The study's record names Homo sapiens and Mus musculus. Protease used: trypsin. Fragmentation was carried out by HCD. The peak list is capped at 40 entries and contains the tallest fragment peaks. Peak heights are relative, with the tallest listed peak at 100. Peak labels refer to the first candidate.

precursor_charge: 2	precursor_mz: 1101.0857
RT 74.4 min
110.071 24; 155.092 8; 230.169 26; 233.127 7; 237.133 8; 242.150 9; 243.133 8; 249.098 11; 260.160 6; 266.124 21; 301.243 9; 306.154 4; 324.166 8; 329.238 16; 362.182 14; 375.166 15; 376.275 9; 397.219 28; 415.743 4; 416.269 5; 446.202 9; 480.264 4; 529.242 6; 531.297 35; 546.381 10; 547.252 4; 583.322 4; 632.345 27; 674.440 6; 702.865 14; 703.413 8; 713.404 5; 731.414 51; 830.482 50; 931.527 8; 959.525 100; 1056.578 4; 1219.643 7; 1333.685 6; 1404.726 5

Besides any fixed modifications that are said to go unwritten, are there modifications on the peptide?
Yes. Modification(s): a TMT 6/10/11-plex tag on the N-terminus.

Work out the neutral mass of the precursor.
Computed: 2200.157 Da. Method: (m/z − 1.00728) × 2.

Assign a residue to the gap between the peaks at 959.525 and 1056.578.
The gap equals 97.053 and corresponds to proline (P), which has a residue mass of 97.053.

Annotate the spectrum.
y2 at 260.16, y3 at 397.22, y5 at 583.32, b1 at 329.24, b2 at 416.27, b3 at 531.30, b4 at 632.35, b5 at 731.41, b6 at 830.48, b7 at 959.53, b8 at 1056.58, b9 at 1219.64, b10 at 1333.69, b11 at 1404.73, y2-H2O at 242.15, y2-NH3 at 243.13, b5-H2O at 713.40, a1 at 301.24, a7 at 931.53, int. VH at 237.13, int. HQ at 266.12, int. SVH-H2O at 306.15, int. SVH at 324.17, int. PYN at 375.17, int. PYNA at 446.20, int. PYNAT at 547.25, imm. H at 110.07, intact tag at 230.17

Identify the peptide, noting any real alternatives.
1. [TMT6plex]-VSDTVVEPYNATLSVHQL - 99%

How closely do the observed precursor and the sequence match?
The error is -0.5 ppm, given a calculated m/z of 1101.0862.

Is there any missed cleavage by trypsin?
The peptide contains none.